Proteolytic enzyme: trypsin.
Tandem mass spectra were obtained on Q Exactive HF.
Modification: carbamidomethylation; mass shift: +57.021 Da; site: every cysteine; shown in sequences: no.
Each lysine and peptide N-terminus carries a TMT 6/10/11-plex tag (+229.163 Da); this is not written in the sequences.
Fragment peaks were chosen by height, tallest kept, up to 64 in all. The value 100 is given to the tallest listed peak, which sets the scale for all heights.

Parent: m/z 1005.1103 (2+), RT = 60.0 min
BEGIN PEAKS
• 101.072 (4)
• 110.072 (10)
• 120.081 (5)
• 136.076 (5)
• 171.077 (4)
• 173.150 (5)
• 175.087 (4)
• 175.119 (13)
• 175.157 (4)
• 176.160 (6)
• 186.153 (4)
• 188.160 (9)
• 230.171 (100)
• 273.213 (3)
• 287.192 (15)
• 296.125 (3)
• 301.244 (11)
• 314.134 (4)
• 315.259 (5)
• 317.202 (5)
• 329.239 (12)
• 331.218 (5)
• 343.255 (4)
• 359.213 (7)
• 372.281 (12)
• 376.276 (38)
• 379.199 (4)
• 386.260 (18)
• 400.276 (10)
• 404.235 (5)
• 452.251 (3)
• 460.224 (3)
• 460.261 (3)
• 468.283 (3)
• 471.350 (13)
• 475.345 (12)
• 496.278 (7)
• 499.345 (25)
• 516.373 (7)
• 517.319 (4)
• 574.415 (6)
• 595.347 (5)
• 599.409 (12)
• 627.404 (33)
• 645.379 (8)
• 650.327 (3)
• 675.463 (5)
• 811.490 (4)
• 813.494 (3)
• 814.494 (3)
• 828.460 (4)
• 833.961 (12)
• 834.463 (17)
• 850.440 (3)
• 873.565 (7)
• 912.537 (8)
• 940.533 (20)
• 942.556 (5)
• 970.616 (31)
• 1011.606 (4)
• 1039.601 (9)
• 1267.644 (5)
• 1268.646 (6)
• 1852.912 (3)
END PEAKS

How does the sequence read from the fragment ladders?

The 2+ precursor at m/z 1005.1103 corresponds to a neutral mass of 2008.206 Da.

Stepping through the y ions from the C-terminus, beginning from water plus a proton (19.018):
y1 376.276: +357.258 = K(+229.16)
y2 475.345: +99.069 = V
y3 574.415: +99.070 = V
y4 675.463: +101.048 = T
y6 873.565: +198.102 = maybe P + T; order not shown
y7 970.616: +97.051 = P
Remaining mass between the last y ion and MH+: 1038.60 = unidentified residues

b ions in order from the N-terminus, measured from a proton (1.007):
b1 329.239: +328.232 = V with the terminal +229.16
b2 386.260: +57.021 = G
b3 499.345: +113.085 = L/I
b4 627.404: +128.059 = Q
b6 811.490: +184.086 = maybe P + S; order not shown
b7 940.533: +129.043 = E
b8 1039.601: +99.068 = V

Combined: VGLQ<184.086>EVP<198.102>TVVK. These steps give only the mass of each gap. I and L are not distinguished.

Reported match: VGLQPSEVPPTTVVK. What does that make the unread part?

PS weighs 184.085, for the gap of 184.086.
PT weighs 198.100, for the gap of 198.102.
Total: 2008.197 Da calculated, 2008.206 Da from the precursor.

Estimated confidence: confident, 99%
Labelled peaks: y1 (376.276) | y2 (475.345) | y3 (574.415) | y4 (675.463) | y6 (873.565) | y7 (970.616) | b1 (329.239) | b2 (386.260) | b3 (499.345) | b4 (627.404) | b6 (811.490) | b7 (940.533) | b8 (1039.601) | a1 (301.244) | a3 (471.350) | a4 (599.409) | a7 (912.537) | a8 (1011.606) | internal-PSE-18 (296.125) | internal-PSE (314.134) | internal-PPTTV (496.278) | internal-PPTTVV (595.347) | Imm-Q (101.072) | cleaved tag (230.171)